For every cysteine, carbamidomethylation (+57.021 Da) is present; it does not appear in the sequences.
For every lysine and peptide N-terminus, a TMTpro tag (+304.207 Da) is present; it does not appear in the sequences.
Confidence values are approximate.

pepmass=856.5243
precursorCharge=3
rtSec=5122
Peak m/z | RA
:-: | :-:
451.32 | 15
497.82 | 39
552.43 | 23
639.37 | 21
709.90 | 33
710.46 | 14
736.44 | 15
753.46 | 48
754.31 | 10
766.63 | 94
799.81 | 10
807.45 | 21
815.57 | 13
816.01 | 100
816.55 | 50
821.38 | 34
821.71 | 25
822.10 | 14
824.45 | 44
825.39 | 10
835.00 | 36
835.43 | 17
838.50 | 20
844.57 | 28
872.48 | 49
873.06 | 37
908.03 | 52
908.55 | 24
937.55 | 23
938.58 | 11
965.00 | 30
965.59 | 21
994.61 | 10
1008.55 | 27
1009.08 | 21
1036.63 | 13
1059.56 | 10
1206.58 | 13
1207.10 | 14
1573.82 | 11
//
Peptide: KAADPDLVIVLANSTK
Reliability: confident, 99%
Monoisotopic mass: 2566.5516 Da
Intensity explained: 64%
Source protein: Secreted protein (KY5_7878, A0A291QN11)
Peaks accounted for:
* 451.32 = y(1) +K
* 552.43 = y(2) +T
* 639.37 = y(3) +S
* 753.46 = y(4) +N
* 824.45 = y(5) +A
* 937.55 = y(6) +L
* 1036.63 = y(7) +V
* 1573.82 = y(12)
* 994.61 = b(4)
* 497.82 = b(4)^2+
* 1206.58 = b(6) +PD
* 709.90 = b(8)^2+ +LV
* 766.63 = b(9)^2+ +I
* 816.01 = b(10)^2+ +V
* 872.48 = b(11)^2+ +L
* 908.03 = b(12)^2+ +A
* 965.00 = b(13)^2+ +N
* 1008.55 = b(14)^2+ +S
* 1059.56 = b(15)^2+ +T
* 736.44 = y(4)-NH3
* 754.31 = y(4) isotope
* 825.39 = y(5) isotope
* 938.58 = y(6) isotope

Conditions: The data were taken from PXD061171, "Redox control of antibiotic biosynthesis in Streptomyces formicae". The sample was obtained from Streptomyces formicae. Sample conditions: material: whole-cell biomass; medium: SFM agar; time: 5 days growth. The peptides come from proteins digested with trypsin. Spectra from Orbitrap Eclipse, fragmentation method CID. Fragments were measured at unit resolution, so match them within 0.5 m/z.